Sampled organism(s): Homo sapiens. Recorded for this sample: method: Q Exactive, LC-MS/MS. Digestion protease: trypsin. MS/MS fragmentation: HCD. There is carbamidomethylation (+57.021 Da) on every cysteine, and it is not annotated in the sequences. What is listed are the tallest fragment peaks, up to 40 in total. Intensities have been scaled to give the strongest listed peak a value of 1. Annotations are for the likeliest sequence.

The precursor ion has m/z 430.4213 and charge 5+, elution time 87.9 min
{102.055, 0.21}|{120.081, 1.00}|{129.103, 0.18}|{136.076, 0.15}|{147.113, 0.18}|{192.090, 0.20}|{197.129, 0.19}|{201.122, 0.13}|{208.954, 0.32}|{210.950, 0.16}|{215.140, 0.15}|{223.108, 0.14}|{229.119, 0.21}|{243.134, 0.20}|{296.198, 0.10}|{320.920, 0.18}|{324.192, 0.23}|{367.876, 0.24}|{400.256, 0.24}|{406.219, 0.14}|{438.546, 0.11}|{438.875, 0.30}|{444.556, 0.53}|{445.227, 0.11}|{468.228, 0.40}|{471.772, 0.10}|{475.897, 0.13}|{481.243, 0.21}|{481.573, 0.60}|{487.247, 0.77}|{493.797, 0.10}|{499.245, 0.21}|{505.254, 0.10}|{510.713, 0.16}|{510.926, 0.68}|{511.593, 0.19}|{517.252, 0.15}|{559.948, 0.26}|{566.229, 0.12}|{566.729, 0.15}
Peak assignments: 102.055 [a1]; 120.081 [imm(F)]; 129.103 [y1-18]; 147.113 [y1]; 201.122 [int(VE-28)]; 215.140 [a2]; 229.119 [int(VE)]; 243.134 [b2]; 324.192 [b3-18]; 367.876 [y8^3+]; 406.219 [y9^3+]; 444.556 [y10^3+]; 487.247 [y11^3+]; 493.797 [y7^2+]; 510.926 [y12^3+]; 559.948 [y13^3+]
Peptide: ELVEFAQDDDRLREERK (99%)
Mods: none | Formula: C90H146N28O33 | Calculated monoisotopic mass: 2147.0607 Da | Precursor error: +4.4 ppm | Cleavages seen: 9 of 16 | Protein match: Clathrin interactor 1 (CLINT1, Q14677) | Position in protein: 134-150 | Protein's organism: Homo sapiens | Residues the ladder does not order: E1-L2, V3-E4, R11-R16